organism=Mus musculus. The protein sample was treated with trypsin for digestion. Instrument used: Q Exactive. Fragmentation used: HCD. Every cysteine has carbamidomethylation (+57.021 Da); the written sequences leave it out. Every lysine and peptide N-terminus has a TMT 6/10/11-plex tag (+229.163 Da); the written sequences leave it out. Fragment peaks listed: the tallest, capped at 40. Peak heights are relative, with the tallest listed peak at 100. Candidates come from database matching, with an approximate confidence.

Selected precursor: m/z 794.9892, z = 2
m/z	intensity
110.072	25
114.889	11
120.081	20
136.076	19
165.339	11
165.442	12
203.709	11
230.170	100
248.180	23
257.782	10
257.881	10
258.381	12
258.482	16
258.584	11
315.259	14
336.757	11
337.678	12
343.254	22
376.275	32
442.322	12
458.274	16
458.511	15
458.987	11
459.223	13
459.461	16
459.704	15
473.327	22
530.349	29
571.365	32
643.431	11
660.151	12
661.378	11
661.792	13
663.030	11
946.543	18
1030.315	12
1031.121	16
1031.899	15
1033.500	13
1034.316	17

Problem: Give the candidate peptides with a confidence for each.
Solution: IVEVFEIGPK, very strong, 99%

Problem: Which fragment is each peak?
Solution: 230.170 = intact tag | 571.365 = b3 | 376.275 = y1 | 530.349 = y3 | 473.327 = y2 | 343.254 = b1 | 120.081 = immonium F | 946.543 = b6 | 315.259 = a1 | 442.322 = b2 | 643.431 = y4

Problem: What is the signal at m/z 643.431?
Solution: Ion: y4. m/z: 643.431. Corresponds to the last 4 residues (IGPK), charge 1+.